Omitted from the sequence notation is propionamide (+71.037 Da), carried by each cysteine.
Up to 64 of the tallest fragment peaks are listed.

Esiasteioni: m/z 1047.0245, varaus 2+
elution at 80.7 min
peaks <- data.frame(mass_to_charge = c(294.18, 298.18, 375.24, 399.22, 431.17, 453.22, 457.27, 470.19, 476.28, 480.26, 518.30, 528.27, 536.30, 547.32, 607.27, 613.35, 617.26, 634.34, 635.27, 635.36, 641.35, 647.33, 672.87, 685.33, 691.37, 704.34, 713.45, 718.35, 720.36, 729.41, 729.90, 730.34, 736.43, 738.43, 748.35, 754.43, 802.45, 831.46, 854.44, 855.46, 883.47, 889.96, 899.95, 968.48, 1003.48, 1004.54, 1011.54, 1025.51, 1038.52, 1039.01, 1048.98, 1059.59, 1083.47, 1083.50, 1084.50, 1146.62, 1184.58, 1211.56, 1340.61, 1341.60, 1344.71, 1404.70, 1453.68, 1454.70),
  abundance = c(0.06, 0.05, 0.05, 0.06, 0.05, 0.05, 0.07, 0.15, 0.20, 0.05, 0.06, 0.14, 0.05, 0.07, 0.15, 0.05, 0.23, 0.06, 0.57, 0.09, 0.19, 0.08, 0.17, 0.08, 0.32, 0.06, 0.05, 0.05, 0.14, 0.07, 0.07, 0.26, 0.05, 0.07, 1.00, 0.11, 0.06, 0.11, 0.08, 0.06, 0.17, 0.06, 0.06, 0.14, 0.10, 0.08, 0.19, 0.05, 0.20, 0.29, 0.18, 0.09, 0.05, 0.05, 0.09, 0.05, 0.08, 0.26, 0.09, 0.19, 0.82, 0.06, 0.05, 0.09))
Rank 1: SPITELLEQNGGYGSATLSR (prob. 0.99)
Calculated mass: 2092.0437 Da
Explained intensity: 26%
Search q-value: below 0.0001
From protein: Cyclin-G-associated kinase (GAK, O14976)
Measured neutral mass: 2092.034 Da
Annotation:
- 375.24: y3
- 476.28: y4
- 547.32: y5
- 634.34: y6
- 691.37: y7
- 854.44: y8
- 968.48: y10
- 298.18: b3
- 399.22: b4
- 528.27: b5
- 641.35: b6
- 754.43: b7
- 883.47: b8
- 1011.54: b9
- 718.35: y14-NH3++
- 736.43: b7-H2O
- 613.35: a6
- 1038.52: precursor-NH3++
- 457.27: ITEL internal
Apparently also in the isolation window: ESDVGFIPTSGLSGENLITR (2+, m/z 1046.53): b6 635.27, b7 748.35, y7 802.45, y13 1344.71

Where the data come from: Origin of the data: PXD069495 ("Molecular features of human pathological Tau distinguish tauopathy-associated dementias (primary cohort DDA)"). Organism: Homo sapiens. Conditions of this sample: material: cerebral cortex; clinical group: chronic traumatic encephalopathy; extract: sarkosyl-insoluble fraction. The digestion used trypsin. The peptides were measured on timsTOF Pro.